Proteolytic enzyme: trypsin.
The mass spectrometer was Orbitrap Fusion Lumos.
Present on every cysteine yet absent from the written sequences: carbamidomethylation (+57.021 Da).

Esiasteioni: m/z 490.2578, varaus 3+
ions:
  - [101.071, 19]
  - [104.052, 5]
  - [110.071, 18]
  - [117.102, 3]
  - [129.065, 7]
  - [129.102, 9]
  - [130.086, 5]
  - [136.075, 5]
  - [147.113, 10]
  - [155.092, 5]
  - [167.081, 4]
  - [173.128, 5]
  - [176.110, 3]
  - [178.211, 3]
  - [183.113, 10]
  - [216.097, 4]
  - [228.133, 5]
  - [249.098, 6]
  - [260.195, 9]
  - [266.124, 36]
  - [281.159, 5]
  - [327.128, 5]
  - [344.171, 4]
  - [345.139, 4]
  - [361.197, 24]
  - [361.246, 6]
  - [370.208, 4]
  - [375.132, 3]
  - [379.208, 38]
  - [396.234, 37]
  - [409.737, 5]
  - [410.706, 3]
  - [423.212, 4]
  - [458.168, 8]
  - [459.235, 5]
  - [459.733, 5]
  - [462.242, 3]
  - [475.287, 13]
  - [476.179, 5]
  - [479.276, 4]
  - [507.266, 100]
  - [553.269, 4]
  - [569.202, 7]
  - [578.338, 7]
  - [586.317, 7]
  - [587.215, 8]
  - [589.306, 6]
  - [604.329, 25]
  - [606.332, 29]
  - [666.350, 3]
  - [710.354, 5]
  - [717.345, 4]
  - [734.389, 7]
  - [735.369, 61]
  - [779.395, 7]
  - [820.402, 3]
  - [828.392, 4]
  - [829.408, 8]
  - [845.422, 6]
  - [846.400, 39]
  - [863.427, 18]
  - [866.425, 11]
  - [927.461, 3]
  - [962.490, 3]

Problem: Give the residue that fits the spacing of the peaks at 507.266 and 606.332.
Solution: Difference 99.066, in line with valine (V) (residue mass 99.068).

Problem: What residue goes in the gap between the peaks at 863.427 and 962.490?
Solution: A difference of 99.063 is observed; it matches valine (V), residue mass 99.068.

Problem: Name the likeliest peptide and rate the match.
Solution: HQLQVQMENTLK
Match confidence: 0.99

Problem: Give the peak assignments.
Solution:
  101.07 Imm-Q
  104.05 Imm-M
  110.07 Imm-H
  129.10 y1-H2O+
  130.09 y1-NH3+
  147.11 y1+
  216.10 int. NT
  228.13 int. QV
  249.10 b2-NH3+
  260.20 y2+
  266.12 b2+
  327.13 int. ENT-H2O
  345.14 int. ENT
  361.20 b3-H2O+
  361.25 y3+
  370.21 int. QLQ
  375.13 int. MEN
  379.21 b3+
  423.21 y7-H2O++
  475.29 y4+
  476.18 int. MENT
  507.27 b4+
  578.34 a5+
  586.32 y5-H2O+
  589.31 b5-NH3+
  604.33 y5+
  606.33 b5+
  666.35 y11++
  734.39 b6+
  735.37 y6+
  845.42 y7-H2O+
  846.40 y7-NH3+
  863.43 y7+
  962.49 y8+

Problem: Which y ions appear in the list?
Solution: y1, y2, y3, y4, y5, y6, y7, y8 and y11.

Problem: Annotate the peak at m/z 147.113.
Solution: Identity of m/z 147.113: y1+ - the last residue (K), charge 1+.

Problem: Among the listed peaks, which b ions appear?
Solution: b2, b3, b4, b5 and b6.

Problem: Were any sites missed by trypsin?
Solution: Zero.